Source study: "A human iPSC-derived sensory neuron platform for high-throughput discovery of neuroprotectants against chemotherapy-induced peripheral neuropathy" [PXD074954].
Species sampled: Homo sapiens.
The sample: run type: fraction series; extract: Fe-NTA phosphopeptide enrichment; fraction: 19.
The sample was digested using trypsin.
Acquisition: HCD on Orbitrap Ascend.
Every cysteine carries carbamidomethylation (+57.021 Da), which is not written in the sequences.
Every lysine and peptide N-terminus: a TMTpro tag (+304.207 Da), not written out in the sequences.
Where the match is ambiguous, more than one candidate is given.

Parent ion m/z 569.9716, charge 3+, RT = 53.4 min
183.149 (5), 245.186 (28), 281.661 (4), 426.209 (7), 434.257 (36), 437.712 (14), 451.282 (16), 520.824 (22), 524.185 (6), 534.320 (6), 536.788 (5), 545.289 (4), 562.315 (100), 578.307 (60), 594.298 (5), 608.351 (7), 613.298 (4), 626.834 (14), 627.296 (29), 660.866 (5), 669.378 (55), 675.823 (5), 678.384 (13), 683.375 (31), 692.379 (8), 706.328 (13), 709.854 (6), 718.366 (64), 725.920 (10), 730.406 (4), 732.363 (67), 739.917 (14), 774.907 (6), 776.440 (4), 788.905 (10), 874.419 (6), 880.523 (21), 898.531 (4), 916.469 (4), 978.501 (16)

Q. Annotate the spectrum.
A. 245.186 y2 +LL; 978.501 y8; 434.257 b1 +E; 562.315 b2 +Q; 730.406 b4 +PA; 916.469 b6 +GE; 536.788 b7++ +R; 627.296 b8++ +T(+79.97); 675.823 b9++ +P; 732.363 b10++ +L; 788.905 b11++ +L; 880.523 y8-H3PO4; 545.289 b2-NH3; 578.307 b8-H3PO4++; 626.834 b9-H3PO4++; 683.375 b10-H3PO4++; 739.917 b11-H3PO4++; 534.320 a2; 524.185 int(GERT(+79.97))

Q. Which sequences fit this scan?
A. EQPAGERT(+79.97)PLLL [confident]